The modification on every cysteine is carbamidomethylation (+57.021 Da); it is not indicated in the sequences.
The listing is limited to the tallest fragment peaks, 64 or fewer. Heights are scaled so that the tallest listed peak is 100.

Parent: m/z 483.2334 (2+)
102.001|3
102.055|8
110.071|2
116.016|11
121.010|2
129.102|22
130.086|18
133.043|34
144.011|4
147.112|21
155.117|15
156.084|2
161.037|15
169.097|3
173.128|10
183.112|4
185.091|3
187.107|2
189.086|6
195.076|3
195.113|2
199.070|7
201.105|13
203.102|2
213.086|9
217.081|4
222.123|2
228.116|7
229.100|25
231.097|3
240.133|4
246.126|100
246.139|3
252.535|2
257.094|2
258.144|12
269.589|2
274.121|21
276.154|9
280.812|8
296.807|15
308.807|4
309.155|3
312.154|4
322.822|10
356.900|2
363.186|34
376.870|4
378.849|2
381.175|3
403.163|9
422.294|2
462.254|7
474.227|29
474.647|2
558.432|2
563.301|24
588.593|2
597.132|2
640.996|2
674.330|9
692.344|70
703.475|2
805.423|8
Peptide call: CLETVSEK
Est. probability: 0.99
Modified residues: only the fixed ones | Formula: C39H68N10O16S | Error: -1.3 ppm | Explained intensity: 69% | Observed mass: 964.452 Da | Residues the ladder does not order: none
Ion assignments:
imm. E: 102.055
y(1)-H2O: 129.102
y(1)-NH3: 130.086
a(1): 133.043
y(1): 147.112
internal-VS-H2O: 169.097
internal-VS: 187.107
internal-SE-CO: 189.086
internal-SE-H2O: 199.070
internal-ET-CO: 203.102
internal-ET-H2O: 213.086
internal-SE: 217.081
internal-ET: 231.097
a(2): 246.126
y(2)-H2O: 258.144
b(2): 274.121
y(2): 276.154
y(3): 363.186
b(3): 403.163
y(4): 462.254
p-H2O^2+: 474.227
y(5): 563.301
y(6)-H2O: 674.330
y(6): 692.344
y(7): 805.423

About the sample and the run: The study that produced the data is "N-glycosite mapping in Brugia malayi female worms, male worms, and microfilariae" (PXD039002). The biological source of the sample is Brugia malayi. Conditions of this sample: material: whole worms; time: adult female; treatment: PNGase F deglycosylation in 18O water; extract: total tryptic peptides (no enrichment). Protease for the digest: trypsin. Which instrument and fragmentation? Q Exactive and HCD.